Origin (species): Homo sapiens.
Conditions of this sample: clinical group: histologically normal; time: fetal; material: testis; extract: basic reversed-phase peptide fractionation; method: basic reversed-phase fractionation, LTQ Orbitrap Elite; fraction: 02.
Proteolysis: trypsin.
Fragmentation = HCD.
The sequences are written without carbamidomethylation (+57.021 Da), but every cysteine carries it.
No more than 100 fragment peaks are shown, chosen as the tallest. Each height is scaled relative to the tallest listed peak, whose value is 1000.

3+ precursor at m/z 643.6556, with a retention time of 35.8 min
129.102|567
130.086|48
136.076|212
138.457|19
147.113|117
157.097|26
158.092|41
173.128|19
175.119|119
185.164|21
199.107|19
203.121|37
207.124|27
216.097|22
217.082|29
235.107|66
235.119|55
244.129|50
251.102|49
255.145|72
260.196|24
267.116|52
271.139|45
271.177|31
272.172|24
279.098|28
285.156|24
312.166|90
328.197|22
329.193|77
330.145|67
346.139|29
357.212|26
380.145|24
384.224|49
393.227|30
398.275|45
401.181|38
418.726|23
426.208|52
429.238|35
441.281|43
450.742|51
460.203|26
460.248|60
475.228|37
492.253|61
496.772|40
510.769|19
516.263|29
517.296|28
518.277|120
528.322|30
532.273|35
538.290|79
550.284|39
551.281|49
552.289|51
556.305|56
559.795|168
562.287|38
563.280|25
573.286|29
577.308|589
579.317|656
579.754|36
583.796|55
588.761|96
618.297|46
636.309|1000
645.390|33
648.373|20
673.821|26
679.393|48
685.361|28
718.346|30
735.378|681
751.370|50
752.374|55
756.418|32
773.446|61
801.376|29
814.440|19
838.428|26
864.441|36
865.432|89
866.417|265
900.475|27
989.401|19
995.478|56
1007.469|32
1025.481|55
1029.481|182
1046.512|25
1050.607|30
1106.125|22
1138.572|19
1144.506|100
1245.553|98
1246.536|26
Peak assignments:
175.119 y1 +R
272.172 y2 +P
329.193 y3 +G
492.253 y4 +Y
636.309 y6 +GS
735.378 y7 +V
866.417 y8 +M
1029.481 y9 +Y
1144.506 y10 +D
1245.553 y11 +T
801.376 y14²⁺ +IDK
865.432 y15²⁺ +K
328.197 b3 +(+43.01)-GVK
441.281 b4 +I
556.305 b5 +D
393.227 b7²⁺ +KT
900.475 b8 +D
450.742 b8²⁺
532.273 b9²⁺ +Y
158.092 y1-NH3
255.145 y2-NH3
312.166 y3-NH3
475.228 y4-NH3
618.297 y6-H2O
718.346 y7-NH3
384.224 b7-H2O²⁺
1046.512 b9-NH3
129.102 int(VG-CO)
157.097 int(VG)
217.082 int(TD)
244.129 int(DK)
251.102 int(SY)
279.098 int(DY)
357.212 int(KID)
380.145 int(TDY)
460.203 int(DKTD)
136.076 Y immonium
Best candidate: (+43.01)-GVKIDKTDYMVGSYGPR
Chance of being right: 99%
Calculated mass: 1927.9462 Da | Share of listed intensity explained: 53% | Bonds covered: 14 of 16